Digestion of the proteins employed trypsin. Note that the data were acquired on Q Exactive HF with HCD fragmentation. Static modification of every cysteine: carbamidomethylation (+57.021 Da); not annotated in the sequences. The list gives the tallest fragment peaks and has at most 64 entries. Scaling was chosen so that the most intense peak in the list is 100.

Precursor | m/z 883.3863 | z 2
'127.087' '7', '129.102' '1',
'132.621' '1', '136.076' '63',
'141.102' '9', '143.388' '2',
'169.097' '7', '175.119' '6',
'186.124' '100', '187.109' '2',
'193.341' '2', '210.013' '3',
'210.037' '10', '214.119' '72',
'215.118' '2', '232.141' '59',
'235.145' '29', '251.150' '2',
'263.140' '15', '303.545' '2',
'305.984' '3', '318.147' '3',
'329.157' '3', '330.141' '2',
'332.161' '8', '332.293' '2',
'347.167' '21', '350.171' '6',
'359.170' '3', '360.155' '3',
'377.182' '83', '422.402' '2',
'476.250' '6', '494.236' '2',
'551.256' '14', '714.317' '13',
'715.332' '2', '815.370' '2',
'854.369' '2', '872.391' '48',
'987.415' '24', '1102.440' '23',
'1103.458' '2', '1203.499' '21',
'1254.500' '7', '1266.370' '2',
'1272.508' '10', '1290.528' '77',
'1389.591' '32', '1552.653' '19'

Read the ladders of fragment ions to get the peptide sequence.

Precursor m/z 883.3863 at 2+ works out to 1764.758 Da neutral mass.

y ions, from the C-terminus, starting at water plus a proton (19.018):
y1 175.119: +156.101 = R
y2 232.141: +57.022 = G
y3 347.167: +115.026 = maybe D
y4 494.236: +147.069 = F
y5 551.256: +57.020 = G
y6 714.317: +163.061 = Y
y7 815.370: +101.053 = T
y8 872.391: +57.021 = G
y9 987.415: +115.024 = D
y10 1102.440: +115.025 = D
y11 1203.499: +101.059 = T
y12 1290.528: +87.029 = S
y13 1389.591: +99.063 = V
y14 1552.653: +163.062 = Y
From the end of the y ladder to the whole peptide (MH+): 213.11 = a mass that would fit G + R, or N + V

b ladder (N-terminus first), start = proton (1.007):
b2 214.119: +213.112 = a mass that would fit G + R, or N + V
b3 377.182: +163.063 = Y
b4 476.250: +99.068 = V

Putting the steps together: [213.112 Da]YVSTDDGTYGF[115.026 Da]GR. This is not a full sequence.

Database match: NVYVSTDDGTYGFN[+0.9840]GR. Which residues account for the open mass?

213.112 Da is NV, whose residues add up to 213.111.
115.026 Da is N[+0.9840], whose residues add up to 115.027.
Calculated mass 1764.759 Da; observed 1764.758 Da.

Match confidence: 0.99
Labelled peaks:
136.076 → immonium Y
169.097 → internal-VS-H2O
175.119 → y1
186.124 → a2
187.109 → internal-VS
214.119 → b2
232.141 → y2
235.145 → internal-VY-CO
263.140 → internal-VY
329.157 → y3-H2O
330.141 → y3-NH3
332.161 → internal-YVS-H2O
347.167 → y3
350.171 → internal-YVS
359.170 → b3-H2O
360.155 → b3-NH3
377.182 → b3
476.250 → b4
494.236 → y4
551.256 → y5
714.317 → y6
815.370 → y7
872.391 → y8
987.415 → y9
1102.440 → y10
1203.499 → y11
1272.508 → y12-H2O
1290.528 → y12
1389.591 → y13
1552.653 → y14